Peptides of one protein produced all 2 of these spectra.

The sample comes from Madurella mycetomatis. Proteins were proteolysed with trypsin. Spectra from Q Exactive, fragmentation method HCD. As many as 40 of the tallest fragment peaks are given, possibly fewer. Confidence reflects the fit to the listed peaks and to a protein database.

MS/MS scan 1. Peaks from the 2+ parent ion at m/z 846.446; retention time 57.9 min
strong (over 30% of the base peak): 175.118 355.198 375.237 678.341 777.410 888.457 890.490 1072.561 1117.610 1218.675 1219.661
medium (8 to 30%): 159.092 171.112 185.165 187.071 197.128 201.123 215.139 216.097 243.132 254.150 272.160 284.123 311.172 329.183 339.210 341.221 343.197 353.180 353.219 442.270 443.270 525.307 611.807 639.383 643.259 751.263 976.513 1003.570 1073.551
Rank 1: SSGELTNILVSTDVTR, probability 99%
Fragment ions: y8 890.49, y7 777.41, y6 678.34, y11 1218.68, y10 1117.61, y3 375.24, y1 175.12, y9 1003.57, internal LTN 329.18, internal LTN-H2O 311.17

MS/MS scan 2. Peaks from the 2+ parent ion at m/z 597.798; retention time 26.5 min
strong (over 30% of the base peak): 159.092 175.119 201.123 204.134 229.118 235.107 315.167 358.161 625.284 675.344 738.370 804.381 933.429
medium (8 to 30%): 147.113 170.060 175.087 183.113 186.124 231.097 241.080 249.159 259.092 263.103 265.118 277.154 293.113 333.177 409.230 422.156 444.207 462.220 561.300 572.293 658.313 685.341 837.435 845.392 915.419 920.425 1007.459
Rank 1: VEEVIYEEGK, probability 99%
Fragment ions: a2 201.12, b2 229.12, y5 625.28, y6 738.37, y3-H2O 315.17, y2 204.13, b3 358.16, y3 333.18, internal YE 293.11, internal EE 259.09, internal EE-H2O 241.08, y4 462.22, y4-H2O 444.21, internal IY-CO 249.16, internal YE-CO 265.12, y7 837.44, internal IY 277.15, y1 147.11, internal EE-CO 231.10, internal YEE 422.16, y2-H2O 186.12

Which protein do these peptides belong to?
Rab GDP dissociation inhibitor (MMYC01_210451, A0A175VNN4).

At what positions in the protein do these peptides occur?
SSGELTNILVSTDVTR (89-104), VEEVIYEEGK (267-276).

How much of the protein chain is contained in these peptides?
The protein has 350 residues and they cover 26 of them (7%).